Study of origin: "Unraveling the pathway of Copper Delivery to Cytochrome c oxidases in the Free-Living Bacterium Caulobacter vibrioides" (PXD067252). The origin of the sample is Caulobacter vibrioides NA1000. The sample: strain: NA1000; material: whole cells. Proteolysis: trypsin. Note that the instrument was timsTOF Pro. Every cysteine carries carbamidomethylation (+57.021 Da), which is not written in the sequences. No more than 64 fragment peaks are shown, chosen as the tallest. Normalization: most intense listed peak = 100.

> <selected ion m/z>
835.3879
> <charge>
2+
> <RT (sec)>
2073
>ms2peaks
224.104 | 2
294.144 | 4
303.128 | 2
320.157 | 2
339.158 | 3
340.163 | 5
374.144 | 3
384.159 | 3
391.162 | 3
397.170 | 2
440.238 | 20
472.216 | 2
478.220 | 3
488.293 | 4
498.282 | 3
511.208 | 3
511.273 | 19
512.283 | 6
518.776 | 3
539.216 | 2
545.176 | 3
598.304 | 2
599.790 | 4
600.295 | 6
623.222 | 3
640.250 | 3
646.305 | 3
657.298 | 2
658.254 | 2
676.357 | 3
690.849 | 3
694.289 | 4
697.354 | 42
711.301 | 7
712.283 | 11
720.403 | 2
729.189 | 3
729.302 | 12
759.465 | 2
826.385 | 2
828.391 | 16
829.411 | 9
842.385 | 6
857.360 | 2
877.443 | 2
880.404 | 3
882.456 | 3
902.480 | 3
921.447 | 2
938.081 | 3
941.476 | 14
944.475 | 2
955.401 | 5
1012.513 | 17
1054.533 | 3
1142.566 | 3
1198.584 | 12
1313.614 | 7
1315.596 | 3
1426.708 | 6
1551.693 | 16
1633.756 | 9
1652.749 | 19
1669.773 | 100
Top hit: ENIDGEALMWAHQR
Estimated confidence: 0.99
Elemental formula: C71H108N22O23S; Calculated mass: 1668.7678 Da; Precursor mass error: -3.9 ppm; Share of listed intensity explained: 64%; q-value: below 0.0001; Species: Caulobacter vibrioides; Observed mass: 1668.761 Da
Peak labels: 1669.77 p+ | 697.35 y5+ | 440.24 y3+ | 511.27 y4+ | 1012.51 y8+ | 828.39 y6+ | 941.48 y7+ | 729.30 b7+ | 1198.58 y10+ | 712.28 b7-NH3+ | 1313.61 y11+ | 711.30 b7-H2O+ | 1426.71 y12+ | 842.39 b8+ | 955.40 b9-H2O+ | 599.79 y10++ | 511.21 b5-H2O+ | 640.25 b6-H2O+ | 657.30 y11++ | 826.39 p-H2O++